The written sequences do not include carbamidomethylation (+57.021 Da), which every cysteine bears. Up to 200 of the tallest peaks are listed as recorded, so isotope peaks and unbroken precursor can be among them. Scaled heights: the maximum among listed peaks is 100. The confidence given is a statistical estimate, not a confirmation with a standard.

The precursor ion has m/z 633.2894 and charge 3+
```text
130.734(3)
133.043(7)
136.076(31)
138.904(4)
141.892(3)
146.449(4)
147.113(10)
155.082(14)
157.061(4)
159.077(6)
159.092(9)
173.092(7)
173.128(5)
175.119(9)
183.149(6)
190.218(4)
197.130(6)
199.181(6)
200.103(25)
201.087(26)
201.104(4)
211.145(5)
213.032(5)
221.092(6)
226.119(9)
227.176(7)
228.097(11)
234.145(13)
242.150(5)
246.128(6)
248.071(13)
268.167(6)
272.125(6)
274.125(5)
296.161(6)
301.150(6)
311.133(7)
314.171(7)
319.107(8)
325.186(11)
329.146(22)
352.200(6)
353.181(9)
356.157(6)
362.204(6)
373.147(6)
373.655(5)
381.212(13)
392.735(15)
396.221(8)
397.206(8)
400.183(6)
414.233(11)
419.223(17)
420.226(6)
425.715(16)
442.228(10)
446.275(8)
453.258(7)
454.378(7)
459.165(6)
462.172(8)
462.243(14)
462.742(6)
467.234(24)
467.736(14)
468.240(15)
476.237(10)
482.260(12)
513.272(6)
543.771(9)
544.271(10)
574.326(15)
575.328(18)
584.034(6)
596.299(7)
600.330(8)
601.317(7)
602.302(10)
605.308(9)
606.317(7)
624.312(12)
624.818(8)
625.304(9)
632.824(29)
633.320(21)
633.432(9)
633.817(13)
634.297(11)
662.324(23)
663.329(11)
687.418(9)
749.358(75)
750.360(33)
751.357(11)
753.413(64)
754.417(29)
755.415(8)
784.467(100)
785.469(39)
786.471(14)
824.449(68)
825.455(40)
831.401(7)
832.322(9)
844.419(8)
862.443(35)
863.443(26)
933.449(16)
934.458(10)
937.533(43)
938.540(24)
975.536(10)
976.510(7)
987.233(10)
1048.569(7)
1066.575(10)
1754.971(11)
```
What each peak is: imm. C(cam) 133.043, y(1) 147.113, imm. W 159.092, y(3)-NH3^2+ 173.092, b(2) 248.071, b(3) 319.107, y(3) 362.204, y(4) 419.223, y(4) iso1 420.226, b(5)-H2O 459.165, y(5) 605.308, y(5) iso1 606.317, y(6) 662.324, y(6) iso1 663.329, y(7) 749.358, y(7) iso1 750.360, y(7) iso2 751.357, y(8) 862.443, y(8) iso1 863.443
Candidate peptides: {"SCASAGTQCLISGWGNTK": "99%"}
Modified residues: only the fixed ones
Elemental formula: C77H124N24O28S2
Calculated mass: 1896.8458 Da
Mass error: +0.3 ppm
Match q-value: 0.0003
Protein: Serine protease 1 (PRSS1, P00760)
Peptide ends: one end was not made by the enzyme
Residues the ladder does not order: S1-C2, S4-L10, N16-T17

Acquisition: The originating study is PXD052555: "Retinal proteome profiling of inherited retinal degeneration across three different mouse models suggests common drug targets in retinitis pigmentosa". The sample was obtained from Mus musculus. Conditions of this sample: material: retina; genotype: Pde6b rd10 homozygous; health: retinitis pigmentosa model; time: postnatal day 38; setting: dark rearing to postnatal day 28, then cyclic light rearing for 9 days; sex: male. The protease here was trypsin. How were the spectra acquired? On Q Exactive, using HCD.